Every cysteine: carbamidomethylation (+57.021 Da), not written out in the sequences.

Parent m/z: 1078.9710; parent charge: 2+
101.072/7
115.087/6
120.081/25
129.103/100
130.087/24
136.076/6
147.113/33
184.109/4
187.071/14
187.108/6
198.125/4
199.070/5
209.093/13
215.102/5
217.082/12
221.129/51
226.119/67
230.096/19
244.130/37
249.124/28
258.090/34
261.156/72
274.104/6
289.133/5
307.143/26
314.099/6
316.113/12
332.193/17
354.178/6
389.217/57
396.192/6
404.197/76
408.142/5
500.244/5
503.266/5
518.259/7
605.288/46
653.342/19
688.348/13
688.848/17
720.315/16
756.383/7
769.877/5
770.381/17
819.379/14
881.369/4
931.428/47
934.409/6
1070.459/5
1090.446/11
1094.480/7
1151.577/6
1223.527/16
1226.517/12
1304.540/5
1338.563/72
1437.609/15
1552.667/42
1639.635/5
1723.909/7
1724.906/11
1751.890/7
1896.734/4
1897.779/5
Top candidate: TFFTRYDYEDVDSEGANK (near certain)
Calculated monoisotopic mass: 2155.9334 Da | Error: -2.8 ppm | Explained intensity: 67% | Bonds covered: 14 of 17 | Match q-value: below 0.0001 | From protein: Phosphoglucomutase (NCU10058, Q7SCJ9) | Residues: 420-437 | Observed mass: 2155.927 Da | Order taken from the database: T1-F2, T4-R5, Y6-D7
Marked peaks: 129.103 [y1-H2O]; 261.156 [y2]; 1338.563 [b10]; 389.217 [y4]; 221.129 [a2]; 931.428 [b7]; 605.288 [y6]; 1552.667 [b12]; 244.130 [y2-NH3]; 147.113 [y1]; 249.124 [b2]; 120.081 [imm. F]; 130.087 [y1-NH3]; 653.342 [b5]; 332.193 [y3]; 1223.527 [b9]; 720.315 [y7]; 1437.609 [b11]; 187.071 [EG internal]; 819.379 [y8]; 217.082 [SE internal]; 1226.517 [y11]; 518.259 [y5]; 1094.480 [b8]; 274.104 [SEG internal]; 136.076 [imm. Y]; 187.108 [DV-CO internal]; 396.192 [b3]; 934.409 [y9]; 1070.459 [prec-NH3 2+]; 500.244 [y5-H2O]; 408.142 [DYE internal]; 215.102 [DV internal]; 199.070 [SE-H2O internal]; 881.369 [y15 2+]

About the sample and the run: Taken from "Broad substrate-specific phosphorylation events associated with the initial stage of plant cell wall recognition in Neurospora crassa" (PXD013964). The sample material stems from Neurospora crassa. Sample details: strain: FGSC 2489; genotype: wild type; medium: Vogel's salts, pre-grown on 2% sucrose; treatment: D-galacturonic acid + L-rhamnose; dose: 1 mM each; time: 2 minute. The protein sample was treated with trypsin for digestion. Spectra from Q Exactive.